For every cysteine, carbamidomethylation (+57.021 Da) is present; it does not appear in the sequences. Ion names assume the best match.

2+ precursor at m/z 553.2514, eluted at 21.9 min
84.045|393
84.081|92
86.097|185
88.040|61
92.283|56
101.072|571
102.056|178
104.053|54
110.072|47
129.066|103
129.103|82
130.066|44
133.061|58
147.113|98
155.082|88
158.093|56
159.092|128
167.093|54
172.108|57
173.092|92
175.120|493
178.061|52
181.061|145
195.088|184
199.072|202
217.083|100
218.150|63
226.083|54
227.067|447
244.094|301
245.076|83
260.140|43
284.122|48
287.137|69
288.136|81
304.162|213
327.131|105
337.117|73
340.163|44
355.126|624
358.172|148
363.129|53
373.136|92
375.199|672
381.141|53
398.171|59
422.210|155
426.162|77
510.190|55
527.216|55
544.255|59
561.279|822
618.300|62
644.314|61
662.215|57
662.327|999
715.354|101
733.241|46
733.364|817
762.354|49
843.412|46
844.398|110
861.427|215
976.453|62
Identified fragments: 175.120: y1 +R; 304.162: y2 +E; 375.199: y3 +A; 561.279: y4 +W; 662.327: y5 +T; 733.364: y6 +A; 861.427: y7 +Q; 976.453: y8 +D; 245.076: b2 +ED; 373.136: b3 +Q; 158.093: y1-NH3; 287.137: y2-NH3; 358.172: y3-NH3; 544.255: y4-NH3; 644.314: y5-H2O; 715.354: y6-H2O; 843.412: y7-H2O; 844.398: y7-NH3; 422.210: y7-H2O^2; 227.067: b2-H2O; 355.126: b3-H2O; 426.162: b4-H2O; 527.216: b5-H2O; 102.056: a1; 217.083: a2; 155.082: internal AT-H2O; 173.092: internal AT; 244.094: internal DQ; 260.140: internal TW-CO; 288.136: internal TW; 84.045: immonium E-H2O; 88.040: immonium D; 101.072: immonium Q; 159.092: immonium W
Proposed peptide: EDQATWAER [0.99]
Mods: none
Calculated monoisotopic mass: 1104.4836 Da
Precursor error: +4.2 ppm
Backbone bonds with an ion: 8 of 8
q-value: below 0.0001
Measured neutral mass: 1104.488 Da
Order taken from the database: none

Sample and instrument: The sample derives from Fusarium graminearum. Experimental condition: extract: stress granule-enriched fraction. Digested with trypsin. Acquisition instrument: Q Exactive.